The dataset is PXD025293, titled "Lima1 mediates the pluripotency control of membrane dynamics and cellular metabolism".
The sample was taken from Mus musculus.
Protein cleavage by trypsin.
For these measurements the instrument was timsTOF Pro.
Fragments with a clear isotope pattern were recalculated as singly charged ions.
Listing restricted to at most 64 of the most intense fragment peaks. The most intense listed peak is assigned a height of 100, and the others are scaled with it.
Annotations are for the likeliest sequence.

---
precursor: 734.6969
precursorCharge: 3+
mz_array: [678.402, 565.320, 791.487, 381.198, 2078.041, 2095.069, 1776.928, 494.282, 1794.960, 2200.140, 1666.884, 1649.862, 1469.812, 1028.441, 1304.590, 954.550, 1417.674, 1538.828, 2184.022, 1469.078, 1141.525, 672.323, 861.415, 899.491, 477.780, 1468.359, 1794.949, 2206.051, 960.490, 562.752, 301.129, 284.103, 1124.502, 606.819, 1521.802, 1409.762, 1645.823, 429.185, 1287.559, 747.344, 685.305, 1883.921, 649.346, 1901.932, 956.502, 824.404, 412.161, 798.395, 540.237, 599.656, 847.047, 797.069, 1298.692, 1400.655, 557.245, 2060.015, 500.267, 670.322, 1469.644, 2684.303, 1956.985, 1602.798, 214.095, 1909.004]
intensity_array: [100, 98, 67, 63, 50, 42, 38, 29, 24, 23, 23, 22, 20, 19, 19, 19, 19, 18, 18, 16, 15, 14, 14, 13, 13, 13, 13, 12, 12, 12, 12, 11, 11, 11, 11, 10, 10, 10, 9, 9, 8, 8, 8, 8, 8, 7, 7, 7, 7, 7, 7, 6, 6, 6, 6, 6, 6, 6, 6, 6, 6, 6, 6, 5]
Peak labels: 1028.441 b8; 1304.590 b10; 1417.674 b11; 1141.525 b9; 672.323 y5; 301.129 b2; 284.103 b2-NH3; 1124.502 b9-NH3; 1645.823 y13; 429.185 b3; 1287.559 b10-NH3; 685.305 b5; 1883.921 y15-H2O; 1901.932 y15; 412.161 b3-NH3; 798.395 b6; 1400.655 b11-NH3; 557.245 b4
Match: WNQQQLDDLYLIAIC[Carbamidomethyl]H[Oxidation]R
Estimated probability: 0.70
Neutral mass: 2201.069 Da